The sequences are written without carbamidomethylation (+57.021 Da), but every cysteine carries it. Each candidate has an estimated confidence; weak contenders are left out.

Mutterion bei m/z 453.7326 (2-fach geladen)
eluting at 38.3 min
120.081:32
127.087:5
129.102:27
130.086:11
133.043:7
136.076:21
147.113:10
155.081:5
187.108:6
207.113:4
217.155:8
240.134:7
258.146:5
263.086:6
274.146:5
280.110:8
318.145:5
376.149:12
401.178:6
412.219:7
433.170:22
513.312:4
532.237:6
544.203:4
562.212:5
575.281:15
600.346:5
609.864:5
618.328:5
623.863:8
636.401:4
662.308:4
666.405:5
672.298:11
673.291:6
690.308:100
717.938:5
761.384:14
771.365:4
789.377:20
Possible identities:
* KEGPYDVV (98%)
Modified residues: none
Molecular formula: C41H63N9O14
Calculated mass: 905.4494 Da
Mass error: +1.3 ppm
Explained intensity: 59%
Cleavages seen: 5 of 7
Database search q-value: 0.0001
Source protein: Parkinson disease protein 7 (PARK7, Q99497)
Taxon: Homo sapiens
Specificity: one end was not made by the enzyme
Residues whose order the peaks leave open: K1-E2, G3-P4
Peak identities: 690.308 = b6, 433.170 = internal-GPYD, 136.076 = immonium Y, 789.377 = b7, 575.281 = b5, 761.384 = a7, 376.149 = internal-PYD, 672.298 = b6-H2O, 217.155 = y2, 240.134 = b2-H2O, 412.219 = b4, 258.146 = b2, 318.145 = internal-GPY, 155.081 = internal-GP, 127.087 = internal-GP-CO, 771.365 = b7-H2O

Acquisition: The sample analysed here came from Homo sapiens. Protein cleavage by trypsin. Instrument: LTQ Orbitrap Elite, HCD.